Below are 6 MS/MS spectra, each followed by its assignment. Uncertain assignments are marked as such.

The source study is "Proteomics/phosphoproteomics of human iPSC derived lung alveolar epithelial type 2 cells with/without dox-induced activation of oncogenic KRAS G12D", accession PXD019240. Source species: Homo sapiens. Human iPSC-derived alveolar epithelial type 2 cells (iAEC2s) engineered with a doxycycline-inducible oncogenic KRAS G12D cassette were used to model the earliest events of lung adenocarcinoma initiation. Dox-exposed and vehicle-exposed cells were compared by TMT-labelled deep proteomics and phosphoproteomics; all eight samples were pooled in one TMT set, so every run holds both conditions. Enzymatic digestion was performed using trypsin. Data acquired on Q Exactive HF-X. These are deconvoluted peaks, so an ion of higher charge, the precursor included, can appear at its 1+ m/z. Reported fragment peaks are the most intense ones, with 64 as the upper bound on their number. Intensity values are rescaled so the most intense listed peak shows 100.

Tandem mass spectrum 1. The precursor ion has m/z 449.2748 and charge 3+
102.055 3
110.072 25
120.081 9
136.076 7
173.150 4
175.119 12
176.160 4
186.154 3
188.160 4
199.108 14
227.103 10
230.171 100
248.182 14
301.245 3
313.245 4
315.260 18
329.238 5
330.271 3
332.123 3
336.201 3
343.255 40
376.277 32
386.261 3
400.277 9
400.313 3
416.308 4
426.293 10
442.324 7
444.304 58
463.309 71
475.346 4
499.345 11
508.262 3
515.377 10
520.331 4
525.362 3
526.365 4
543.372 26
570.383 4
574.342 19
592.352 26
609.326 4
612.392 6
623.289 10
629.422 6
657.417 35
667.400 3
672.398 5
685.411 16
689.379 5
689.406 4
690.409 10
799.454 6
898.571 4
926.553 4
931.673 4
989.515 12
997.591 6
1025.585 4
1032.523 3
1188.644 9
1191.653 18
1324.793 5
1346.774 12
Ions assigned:
m/z 376.277: y(1)+
m/z 463.309: y(2)+
m/z 592.352: y(3)+
m/z 689.406: y(4)+
m/z 343.255: b(1)+
m/z 444.304: b(2)+
m/z 543.372: b(3)+
m/z 657.417: b(4)+
m/z 574.342: y(3)-H2O+
m/z 336.201: y(4)-H2O++
m/z 426.293: b(2)-H2O+
m/z 525.362: b(3)-H2O+
m/z 315.260: a(1)+
m/z 416.308: a(2)+
m/z 515.377: a(3)+
m/z 629.422: a(4)+
m/z 199.108: internal PE-CO
m/z 227.103: internal PE
m/z 102.055: imm E
m/z 230.171: cleaved tag
Proposed sequence: [TMT6plex]-ITVNPESK[TMT6plex]
Estimated confidence: very strong, 99%
Mods: a TMT 6/10/11-plex tag on the N-terminus and a TMT 6/10/11-plex tag on K8
Matched intensity: 62%
Bond coverage: 7 of 7
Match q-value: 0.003
Protein: Mucosa-associated lymphoid tissue lymphoma translocation protein 1 (MALT1, Q9UDY8)
Location: 129-136
Taxon: Homo sapiens

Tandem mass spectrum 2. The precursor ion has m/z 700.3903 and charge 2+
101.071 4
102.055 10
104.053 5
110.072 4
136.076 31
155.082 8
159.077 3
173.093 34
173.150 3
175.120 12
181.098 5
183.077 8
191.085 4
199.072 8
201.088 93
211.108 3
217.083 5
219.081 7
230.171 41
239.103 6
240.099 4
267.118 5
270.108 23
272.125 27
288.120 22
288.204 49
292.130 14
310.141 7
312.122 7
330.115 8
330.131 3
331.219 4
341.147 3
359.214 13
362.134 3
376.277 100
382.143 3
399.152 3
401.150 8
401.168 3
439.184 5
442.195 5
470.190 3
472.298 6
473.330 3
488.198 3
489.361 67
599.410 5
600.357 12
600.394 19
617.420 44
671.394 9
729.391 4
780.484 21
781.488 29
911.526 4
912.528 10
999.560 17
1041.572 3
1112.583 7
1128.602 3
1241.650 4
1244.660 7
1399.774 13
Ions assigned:
m/z 175.120: y(1)+
m/z 288.204: y(2)+
m/z 729.391: y(7)+
m/z 1041.572: y(10)+
m/z 359.214: b(1)+
m/z 472.298: b(2)+
m/z 600.357: b(3)+
m/z 671.394: b(4)+
m/z 1112.583: b(9)+
m/z 331.219: a(1)+
m/z 1399.774: precursor+
m/z 101.071: imm Q
m/z 102.055: imm E
m/z 230.171: cleaved tag
Proposed sequence: [TMT6plex]-EIQAPASADIR
Estimated confidence: strong, 90%
Mods: a TMT 6/10/11-plex tag on the N-terminus
Matched intensity: 21%
Bond coverage: 6 of 10
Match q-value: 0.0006
Protein: U3 small nucleolar RNA-interacting protein 2 (RRP9, O43818)
Location: 130-140
Taxon: Homo sapiens

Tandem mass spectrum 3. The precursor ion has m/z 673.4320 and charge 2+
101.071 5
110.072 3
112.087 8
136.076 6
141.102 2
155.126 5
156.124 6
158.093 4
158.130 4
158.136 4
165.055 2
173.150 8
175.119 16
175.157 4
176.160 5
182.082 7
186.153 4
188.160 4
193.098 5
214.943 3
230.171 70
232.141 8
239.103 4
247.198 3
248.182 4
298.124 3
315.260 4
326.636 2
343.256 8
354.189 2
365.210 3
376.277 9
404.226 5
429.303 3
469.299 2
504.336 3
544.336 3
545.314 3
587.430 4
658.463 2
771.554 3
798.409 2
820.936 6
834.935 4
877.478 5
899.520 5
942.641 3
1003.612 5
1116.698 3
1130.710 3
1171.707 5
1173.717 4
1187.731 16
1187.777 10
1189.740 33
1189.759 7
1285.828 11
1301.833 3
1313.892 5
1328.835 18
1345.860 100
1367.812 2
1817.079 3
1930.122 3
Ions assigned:
m/z 175.119: y(1)+
m/z 404.226: y(3)+
m/z 1003.612: y(6)+
m/z 343.256: b(1)+
m/z 942.641: b(4)+
m/z 158.093: y(1)-NH3+
m/z 315.260: a(1)+
m/z 1345.860: precursor+
m/z 101.071: imm Q
m/z 112.087: imm R-NH3
m/z 230.171: cleaved tag
Proposed sequence: [TMT6plex]-IIK[TMT6plex]ETQR
Estimated confidence: moderate, 75%

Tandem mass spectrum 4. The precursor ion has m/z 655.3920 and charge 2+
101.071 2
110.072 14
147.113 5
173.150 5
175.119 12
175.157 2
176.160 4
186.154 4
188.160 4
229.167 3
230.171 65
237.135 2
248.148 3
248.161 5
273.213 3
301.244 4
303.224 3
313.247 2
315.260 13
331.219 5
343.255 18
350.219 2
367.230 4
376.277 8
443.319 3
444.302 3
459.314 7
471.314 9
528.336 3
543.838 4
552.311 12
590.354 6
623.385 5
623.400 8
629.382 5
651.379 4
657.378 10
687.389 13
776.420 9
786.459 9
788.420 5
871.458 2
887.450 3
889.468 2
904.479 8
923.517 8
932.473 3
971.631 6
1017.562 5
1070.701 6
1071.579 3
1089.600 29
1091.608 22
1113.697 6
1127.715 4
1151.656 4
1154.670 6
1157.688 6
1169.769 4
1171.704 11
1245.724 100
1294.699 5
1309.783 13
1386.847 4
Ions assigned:
m/z 175.119: y(1)+
m/z 623.400: y(5)+
m/z 331.219: b(1)+
m/z 444.302: b(2)+
m/z 687.389: b(5)+
m/z 786.459: b(6)+
m/z 923.517: b(7)+
m/z 303.224: a(1)+
m/z 1309.783: precursor+
m/z 110.072: imm H
m/z 230.171: cleaved tag
Proposed sequence: [TMT6plex]-TLAGDVHIVR
Estimated confidence: strong, 90%
Mods: a TMT 6/10/11-plex tag on the N-terminus
Matched intensity: 27%
Bond coverage: 6 of 9
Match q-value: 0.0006
Protein: Vacuolar protein sorting-associated protein 29 (VPS29, Q9UBQ0)
Location: 51-60
Taxon: Homo sapiens

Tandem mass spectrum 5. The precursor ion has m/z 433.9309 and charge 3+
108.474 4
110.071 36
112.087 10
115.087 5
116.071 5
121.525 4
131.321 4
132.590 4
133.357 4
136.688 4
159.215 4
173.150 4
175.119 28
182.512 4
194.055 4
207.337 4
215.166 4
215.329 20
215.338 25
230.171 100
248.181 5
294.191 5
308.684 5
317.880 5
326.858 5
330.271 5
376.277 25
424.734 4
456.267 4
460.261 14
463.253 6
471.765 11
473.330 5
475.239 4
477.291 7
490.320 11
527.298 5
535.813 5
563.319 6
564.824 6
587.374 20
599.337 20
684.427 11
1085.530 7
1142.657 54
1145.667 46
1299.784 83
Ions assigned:
m/z 376.277: y(1)+
m/z 490.320: y(2)+
m/z 587.374: y(3)+
m/z 294.191: y(3)++
m/z 684.427: y(4)+
m/z 460.261: b(2)+
m/z 308.684: b(3)++
m/z 599.337: b(3)-NH3+
m/z 1299.784: precursor+
m/z 112.087: imm R-NH3
m/z 230.171: cleaved tag
Proposed sequence: [TMT6plex]-TERPPNK[TMT6plex]
Estimated confidence: very strong, 98%
Mods: a TMT 6/10/11-plex tag on the N-terminus and a TMT 6/10/11-plex tag on K7
Matched intensity: 46%
Bond coverage: 5 of 6
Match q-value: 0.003
Protein: Tyrosine-protein kinase BAZ1B (BAZ1B, Q9UIG0)
Location: 244-250
Taxon: Homo sapiens

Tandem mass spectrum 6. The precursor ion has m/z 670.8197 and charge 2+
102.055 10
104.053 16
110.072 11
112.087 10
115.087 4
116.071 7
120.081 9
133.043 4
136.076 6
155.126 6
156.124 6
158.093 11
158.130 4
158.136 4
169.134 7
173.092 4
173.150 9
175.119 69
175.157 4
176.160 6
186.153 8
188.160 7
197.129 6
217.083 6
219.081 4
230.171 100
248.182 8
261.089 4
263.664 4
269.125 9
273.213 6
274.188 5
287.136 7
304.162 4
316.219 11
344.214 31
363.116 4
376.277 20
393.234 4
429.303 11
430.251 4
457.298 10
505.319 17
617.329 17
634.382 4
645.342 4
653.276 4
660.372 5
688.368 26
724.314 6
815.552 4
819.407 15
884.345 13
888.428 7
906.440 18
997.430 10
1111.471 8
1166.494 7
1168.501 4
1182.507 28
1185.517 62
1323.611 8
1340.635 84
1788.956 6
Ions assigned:
m/z 175.119: y(1)+
m/z 304.162: y(2)+
m/z 653.276: y(5)+
m/z 724.314: y(6)+
m/z 884.345: y(7)+
m/z 997.430: y(8)+
m/z 344.214: b(1)+
m/z 457.298: b(2)+
m/z 617.329: b(3)+
m/z 688.368: b(4)+
m/z 819.407: b(5)+
m/z 906.440: b(6)+
m/z 158.093: y(1)-NH3+
m/z 287.136: y(2)-NH3+
m/z 888.428: b(6)-H2O+
m/z 316.219: a(1)+
m/z 429.303: a(2)+
m/z 660.372: a(4)+
m/z 1340.635: precursor+
m/z 363.116: internal C[Carbamidomethyl]AM
m/z 102.055: imm E
m/z 104.053: imm M
m/z 112.087: imm R-NH3
m/z 133.043: imm C(cam)
m/z 230.171: cleaved tag
Proposed sequence: [TMT6plex]-NIC[Carbamidomethyl]AMSMER
Estimated confidence: very strong, 99%
Mods: a TMT 6/10/11-plex tag on the N-terminus and carbamidomethylation on C3
Matched intensity: 60%
Bond coverage: 8 of 8
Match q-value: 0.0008